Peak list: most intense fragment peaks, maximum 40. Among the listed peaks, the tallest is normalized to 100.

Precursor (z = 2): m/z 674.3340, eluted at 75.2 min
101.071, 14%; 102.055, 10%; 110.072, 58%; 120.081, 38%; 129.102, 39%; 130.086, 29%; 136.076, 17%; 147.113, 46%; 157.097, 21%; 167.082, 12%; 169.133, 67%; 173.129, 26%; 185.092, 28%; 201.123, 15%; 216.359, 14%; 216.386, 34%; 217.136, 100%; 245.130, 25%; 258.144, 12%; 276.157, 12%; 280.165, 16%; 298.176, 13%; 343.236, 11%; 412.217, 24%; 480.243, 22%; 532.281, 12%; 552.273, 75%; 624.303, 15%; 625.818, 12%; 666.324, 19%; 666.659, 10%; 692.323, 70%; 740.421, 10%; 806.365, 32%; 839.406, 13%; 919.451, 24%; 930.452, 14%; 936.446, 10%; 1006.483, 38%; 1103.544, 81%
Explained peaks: 147.113 y1 | 276.157 y2 | 480.243 y4 | 692.323 y6 | 806.365 y7 | 919.451 y8 | 1006.483 y9 | 1103.544 y10 | 552.273 y10²⁺ | 245.130 b2 | 129.102 y1-H2O | 130.086 y1-NH3 | 258.144 y2-H2O | 217.136 a2 | 157.097 PS-CO internal | 167.082 PS-H2O internal | 173.129 SL-CO internal | 185.092 PS internal | 201.123 SL internal | 280.165 PSL-H2O internal | 298.176 PSL internal | 412.217 PSLN internal | 624.303 PSLNPD internal | 102.055 immonium E | 120.081 immonium F
Candidate: IMPSLNPDGFEK (99%)
Mods: none
Mass error: -0.4 ppm
Explained intensity: 72%
Backbone bonds with an ion: 8 of 11
Precursor neutral mass: 1346.653 Da
Specificity: one end was not made by the enzyme
Order taken from the database: I1-M2, P7-D8, G9-F10

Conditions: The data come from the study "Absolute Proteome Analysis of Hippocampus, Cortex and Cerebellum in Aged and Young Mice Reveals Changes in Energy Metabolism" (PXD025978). Sample: Mus musculus. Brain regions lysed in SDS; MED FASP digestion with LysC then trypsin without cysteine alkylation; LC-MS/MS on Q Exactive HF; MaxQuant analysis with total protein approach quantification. The proteins had been digested by trypsin. Recorded with HCD fragmentation (instrument: Q Exactive HF).